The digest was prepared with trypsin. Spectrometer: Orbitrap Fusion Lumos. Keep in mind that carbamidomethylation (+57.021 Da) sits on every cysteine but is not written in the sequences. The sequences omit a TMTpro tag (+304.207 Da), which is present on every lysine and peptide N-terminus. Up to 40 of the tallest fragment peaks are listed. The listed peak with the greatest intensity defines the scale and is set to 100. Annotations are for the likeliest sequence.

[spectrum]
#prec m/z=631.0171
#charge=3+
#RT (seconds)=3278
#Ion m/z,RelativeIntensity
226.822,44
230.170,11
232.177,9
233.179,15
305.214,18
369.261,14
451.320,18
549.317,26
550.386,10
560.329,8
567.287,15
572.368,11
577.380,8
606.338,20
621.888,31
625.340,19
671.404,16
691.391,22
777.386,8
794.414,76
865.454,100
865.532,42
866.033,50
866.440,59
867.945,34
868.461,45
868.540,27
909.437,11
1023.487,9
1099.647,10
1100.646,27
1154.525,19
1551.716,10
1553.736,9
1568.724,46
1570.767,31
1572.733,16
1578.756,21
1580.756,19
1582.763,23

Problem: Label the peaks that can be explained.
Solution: 567.29: y5, 794.41: y7 +NL, 909.44: y8 +D, 1023.49: y9 +N, 1154.53: y10 +M, 369.26: b1^2+ +K, 549.32: b4^2+ +MND, 606.34: b5^2+ +N, 691.39: b7^2+ +LG, 777.39: y7-17, 625.34: precursor-17^3+, 305.21: intact tag

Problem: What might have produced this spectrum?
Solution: KMNDNLGFSTR - high, 99%

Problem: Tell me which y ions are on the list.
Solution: y5, y7, y8, y9 and y10.

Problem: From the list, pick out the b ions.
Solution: b1, b4, b5 and b7.

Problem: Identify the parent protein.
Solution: Cystathionine gamma-lyase (metB, Q6MGX4), residues 3 to 13.

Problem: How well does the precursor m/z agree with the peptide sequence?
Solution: Calc. m/z 631.0166, error +0.8 ppm.